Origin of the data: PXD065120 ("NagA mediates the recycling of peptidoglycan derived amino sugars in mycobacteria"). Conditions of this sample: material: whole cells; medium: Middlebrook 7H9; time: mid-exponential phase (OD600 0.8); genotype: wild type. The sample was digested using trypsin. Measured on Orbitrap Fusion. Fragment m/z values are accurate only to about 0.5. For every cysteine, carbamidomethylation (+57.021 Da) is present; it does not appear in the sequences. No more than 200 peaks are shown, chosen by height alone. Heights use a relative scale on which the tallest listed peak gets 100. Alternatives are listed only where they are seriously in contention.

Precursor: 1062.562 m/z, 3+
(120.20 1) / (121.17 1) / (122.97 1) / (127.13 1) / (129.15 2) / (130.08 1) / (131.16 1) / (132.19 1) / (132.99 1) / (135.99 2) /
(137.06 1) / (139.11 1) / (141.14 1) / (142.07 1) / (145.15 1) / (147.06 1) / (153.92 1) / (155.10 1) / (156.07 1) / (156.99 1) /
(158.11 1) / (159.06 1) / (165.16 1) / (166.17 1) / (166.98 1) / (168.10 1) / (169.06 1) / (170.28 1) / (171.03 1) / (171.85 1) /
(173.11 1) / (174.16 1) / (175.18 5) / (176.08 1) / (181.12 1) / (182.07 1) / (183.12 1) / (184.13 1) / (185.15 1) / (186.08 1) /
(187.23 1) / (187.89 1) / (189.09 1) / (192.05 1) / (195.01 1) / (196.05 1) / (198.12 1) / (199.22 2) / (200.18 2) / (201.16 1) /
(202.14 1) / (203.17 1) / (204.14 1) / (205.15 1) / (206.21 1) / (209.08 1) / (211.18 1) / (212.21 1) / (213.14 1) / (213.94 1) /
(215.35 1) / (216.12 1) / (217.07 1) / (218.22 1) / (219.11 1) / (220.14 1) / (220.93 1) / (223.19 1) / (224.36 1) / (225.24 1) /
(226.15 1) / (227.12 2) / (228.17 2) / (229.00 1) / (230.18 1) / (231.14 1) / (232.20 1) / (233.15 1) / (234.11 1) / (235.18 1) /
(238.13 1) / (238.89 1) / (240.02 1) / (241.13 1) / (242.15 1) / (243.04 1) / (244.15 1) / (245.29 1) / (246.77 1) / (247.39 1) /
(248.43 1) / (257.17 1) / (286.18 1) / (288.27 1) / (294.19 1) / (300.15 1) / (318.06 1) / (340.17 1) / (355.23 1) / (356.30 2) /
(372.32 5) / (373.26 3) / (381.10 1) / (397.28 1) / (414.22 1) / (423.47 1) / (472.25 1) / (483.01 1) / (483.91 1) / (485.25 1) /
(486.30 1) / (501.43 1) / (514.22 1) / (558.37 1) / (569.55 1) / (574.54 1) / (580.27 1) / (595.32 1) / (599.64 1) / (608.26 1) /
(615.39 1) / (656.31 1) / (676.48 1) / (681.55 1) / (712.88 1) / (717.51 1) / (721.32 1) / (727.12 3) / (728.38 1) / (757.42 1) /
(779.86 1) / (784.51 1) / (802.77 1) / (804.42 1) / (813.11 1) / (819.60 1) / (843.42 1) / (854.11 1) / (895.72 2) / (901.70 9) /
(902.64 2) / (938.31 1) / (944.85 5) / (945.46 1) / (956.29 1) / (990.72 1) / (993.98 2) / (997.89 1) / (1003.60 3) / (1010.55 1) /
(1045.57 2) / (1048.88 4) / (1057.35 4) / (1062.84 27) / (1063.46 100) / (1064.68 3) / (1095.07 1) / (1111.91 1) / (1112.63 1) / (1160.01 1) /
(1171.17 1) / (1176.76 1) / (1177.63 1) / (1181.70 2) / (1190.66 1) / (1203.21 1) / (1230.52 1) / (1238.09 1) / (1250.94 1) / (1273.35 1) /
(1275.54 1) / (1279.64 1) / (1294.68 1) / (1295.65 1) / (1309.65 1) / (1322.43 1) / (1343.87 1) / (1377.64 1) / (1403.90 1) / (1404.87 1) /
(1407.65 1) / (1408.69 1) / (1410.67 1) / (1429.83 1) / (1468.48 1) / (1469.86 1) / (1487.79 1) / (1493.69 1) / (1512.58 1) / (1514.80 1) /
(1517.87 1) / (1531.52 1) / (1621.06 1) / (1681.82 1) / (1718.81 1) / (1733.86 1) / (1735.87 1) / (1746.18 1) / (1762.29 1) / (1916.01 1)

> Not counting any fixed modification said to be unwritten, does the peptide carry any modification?
No modification to report.

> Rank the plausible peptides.
LLEEPILRPGSWIGGDRDGNPNVTPEVVR, probability 0.99

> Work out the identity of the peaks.
158.11 (y1-NH3), 159.06 (W immonium), 175.18 (y1), 187.23 (y3++), 199.22 (a2), 257.17 (y2-NH3), 356.30 (b3), 373.26 (y3), 483.01 (b8++), 727.12 (y13++), 784.51 (y14++), 813.11 (y15++), 945.46 (b17++), 1010.55 (y9), 1111.91 (y21++), 1181.70 (y11), 1279.64 (y12-NH3)

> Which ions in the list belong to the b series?
b3, b8 and b17.